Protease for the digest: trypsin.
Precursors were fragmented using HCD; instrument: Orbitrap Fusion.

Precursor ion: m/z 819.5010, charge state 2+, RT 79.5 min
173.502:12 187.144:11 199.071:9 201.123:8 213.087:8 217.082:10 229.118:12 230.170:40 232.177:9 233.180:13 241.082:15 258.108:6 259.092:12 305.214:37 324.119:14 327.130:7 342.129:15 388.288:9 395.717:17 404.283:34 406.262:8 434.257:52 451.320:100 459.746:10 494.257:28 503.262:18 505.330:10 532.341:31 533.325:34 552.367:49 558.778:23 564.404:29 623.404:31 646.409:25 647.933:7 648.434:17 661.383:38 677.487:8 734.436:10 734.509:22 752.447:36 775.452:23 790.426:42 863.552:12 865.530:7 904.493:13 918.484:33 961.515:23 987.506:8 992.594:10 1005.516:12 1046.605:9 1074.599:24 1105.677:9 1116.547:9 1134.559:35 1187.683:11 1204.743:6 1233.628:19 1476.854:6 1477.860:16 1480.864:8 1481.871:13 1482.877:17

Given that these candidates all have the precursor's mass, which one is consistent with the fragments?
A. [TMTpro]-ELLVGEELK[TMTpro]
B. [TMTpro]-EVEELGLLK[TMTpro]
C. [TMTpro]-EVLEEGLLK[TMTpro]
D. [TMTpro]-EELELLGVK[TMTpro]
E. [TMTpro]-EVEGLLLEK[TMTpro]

Chosen: C ([TMTpro]-EVLEEGLLK[TMTpro]). Matched b and y ions stand at 6 for A, 12 for B, 16 for C, 4 for D and 6 for E.

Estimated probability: 99%
Ion assignments: y1 = 451.320, b1 = 434.257, cleaved tag = 305.214, b2 = 533.325, y2 = 564.404, b3 = 646.409, b7 = 1074.599, b6 = 961.515, b4 = 775.452, y4 = 734.509, b5 = 904.493, y5 = 863.552, b8 = 1187.683, a2 = 505.330, y6 = 992.594, y7 = 1105.677, a7 = 1046.605, a1 = 406.262, y3 = 677.487, y8 = 1204.743